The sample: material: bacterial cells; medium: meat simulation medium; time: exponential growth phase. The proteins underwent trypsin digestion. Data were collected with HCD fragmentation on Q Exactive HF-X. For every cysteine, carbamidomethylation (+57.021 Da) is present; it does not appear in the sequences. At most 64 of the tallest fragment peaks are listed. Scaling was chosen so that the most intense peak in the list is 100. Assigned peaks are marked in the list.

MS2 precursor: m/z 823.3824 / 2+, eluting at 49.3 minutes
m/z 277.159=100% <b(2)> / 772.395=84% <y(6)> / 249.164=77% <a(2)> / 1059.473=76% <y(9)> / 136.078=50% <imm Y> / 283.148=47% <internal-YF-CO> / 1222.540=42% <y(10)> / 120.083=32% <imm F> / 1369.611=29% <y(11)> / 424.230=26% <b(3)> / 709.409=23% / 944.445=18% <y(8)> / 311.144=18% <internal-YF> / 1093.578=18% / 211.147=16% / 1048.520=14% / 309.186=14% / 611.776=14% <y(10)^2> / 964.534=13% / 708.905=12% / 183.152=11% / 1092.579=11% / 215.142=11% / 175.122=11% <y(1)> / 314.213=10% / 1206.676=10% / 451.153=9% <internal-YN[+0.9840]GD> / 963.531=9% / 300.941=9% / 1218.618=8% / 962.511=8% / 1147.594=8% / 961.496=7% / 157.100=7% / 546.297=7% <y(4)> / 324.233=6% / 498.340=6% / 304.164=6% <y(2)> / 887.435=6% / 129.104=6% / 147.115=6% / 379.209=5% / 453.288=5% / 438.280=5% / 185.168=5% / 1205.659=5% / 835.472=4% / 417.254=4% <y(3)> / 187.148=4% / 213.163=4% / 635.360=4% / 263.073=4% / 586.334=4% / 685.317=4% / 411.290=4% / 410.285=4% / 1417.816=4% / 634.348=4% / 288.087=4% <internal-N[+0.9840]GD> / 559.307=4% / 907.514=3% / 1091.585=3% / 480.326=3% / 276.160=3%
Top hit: IYFYN[+0.9840]GDPEEIER (high, 99%)
Modified residues: deamidation on N5
Formula: C75H104N16O26
Calculated monoisotopic mass: 1644.7308 Da
Error: +11.8 ppm
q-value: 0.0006
Precursor neutral mass: 1644.750 Da
Order not shown by the fragments: I1-Y2, G6-D7, P8-E9